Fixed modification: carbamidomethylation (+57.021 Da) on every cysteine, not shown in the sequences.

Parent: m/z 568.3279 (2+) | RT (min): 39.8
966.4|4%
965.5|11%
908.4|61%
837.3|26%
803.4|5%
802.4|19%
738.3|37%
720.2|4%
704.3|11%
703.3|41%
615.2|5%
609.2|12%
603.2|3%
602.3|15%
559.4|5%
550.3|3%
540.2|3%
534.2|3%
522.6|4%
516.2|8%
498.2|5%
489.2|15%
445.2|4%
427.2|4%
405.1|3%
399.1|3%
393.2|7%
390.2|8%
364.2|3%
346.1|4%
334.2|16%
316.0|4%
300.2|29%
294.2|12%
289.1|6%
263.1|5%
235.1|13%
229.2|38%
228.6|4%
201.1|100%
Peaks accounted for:
y2 289.1
b3-H2O 316.0
b3 334.2
y3 390.2
a4 405.1
y4 489.2
b5-H2O 516.2
b5 534.2
parent-H2O²⁺ 559.4
y5 602.3
y5 13C 603.2
y6 703.3
y6 13C 704.3
y7 802.4
y7 13C 803.4
y8 965.5
y8 13C 966.4
Possible sequences: {"GIYVTLVTNR": "very strong, 99%"}
Modifications: none
Chemical formula: C51H86N14O15
Theoretical neutral mass: 1134.6397 Da
Precursor mass error: +1.4 ppm
From protein: Stress response protein YhaX (yhaX, O07539)
Protein positions: 36-45
Organism: Bacillus subtilis
Neutral mass: 1134.641 Da

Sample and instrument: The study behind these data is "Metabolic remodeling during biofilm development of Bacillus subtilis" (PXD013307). The biological material was derived from Bacillus subtilis subsp. subtilis NCIB 3610 = ATCC 6051 = DSM 10. Experimental condition: strain: NCIB 3610; material: pellicle biofilm cells; time: 32 h. The peptides result from digestion with trypsin. Fragmented using HCD. Fragment m/z values are accurate only to about 0.5.